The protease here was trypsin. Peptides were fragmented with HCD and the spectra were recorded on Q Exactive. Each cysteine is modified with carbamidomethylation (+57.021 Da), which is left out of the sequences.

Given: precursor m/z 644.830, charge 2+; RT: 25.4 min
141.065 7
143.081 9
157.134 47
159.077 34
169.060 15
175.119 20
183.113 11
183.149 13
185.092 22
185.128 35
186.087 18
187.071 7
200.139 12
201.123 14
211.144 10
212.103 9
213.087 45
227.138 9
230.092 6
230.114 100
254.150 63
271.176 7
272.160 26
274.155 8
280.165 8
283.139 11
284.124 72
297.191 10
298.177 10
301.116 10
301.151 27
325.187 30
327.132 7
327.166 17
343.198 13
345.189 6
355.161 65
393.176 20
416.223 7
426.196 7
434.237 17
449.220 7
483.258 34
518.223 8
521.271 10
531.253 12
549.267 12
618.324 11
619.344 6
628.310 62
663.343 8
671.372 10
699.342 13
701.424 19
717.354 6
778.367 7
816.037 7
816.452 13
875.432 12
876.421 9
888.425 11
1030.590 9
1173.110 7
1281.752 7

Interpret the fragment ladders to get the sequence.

The precursor is at m/z 644.830, its charge is 2+, and its neutral mass is 1287.645 Da.

We read the y series from the C-terminus, starting from water plus a proton (19.018):
y2 230.114: +211.096 = maybe N + P; order not shown
y3 393.176: +163.062 = Y
y4 521.271: +128.095 = K
y6 663.343: +142.072 = possibly A + A
y7 778.367: +115.024 = D
y8 875.432: +97.065 = P
Remainder from the last y ion to MH+: 413.22 = a gap, left open

Here is the b series, read from the N-terminus and starting from a proton (1.007):
b2 185.128: +184.121 = maybe A + L/I; order not shown
b3 272.160: +87.032 = S
b4 343.198: +71.038 = A

Joining the ladders at b 343.198 and y 875.432: 71.03 = A

That gives <184.121>SAAPD<142.072>KY<211.096>; these steps do not settle the rest.

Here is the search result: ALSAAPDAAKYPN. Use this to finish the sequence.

- AL: calculated 184.121, observed 184.121
- AA: calculated 142.074, observed 142.072
- PN: calculated 211.096, observed 211.096
Whole peptide: calculated 1287.646 Da, measured 1287.645.

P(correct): 0.99
Annotation: y2 at 230.114 | internal-APD at 284.124 | internal-AAPD at 355.161 | b3-18 at 254.150 | a2 at 157.134 | y2-17 at 213.087 | b2 at 185.128 | internal-PDAAK at 483.258 | b4-18 at 325.187 | b3 at 272.160 | y3 at 393.176 | internal-SAAP at 327.166 | internal-AAKY at 434.237 | b4 at 343.198 | y8 at 875.432 | y4 at 521.271 | y2-18 at 212.103 | y6 at 663.343 | internal-AAK at 271.176 | y7 at 778.367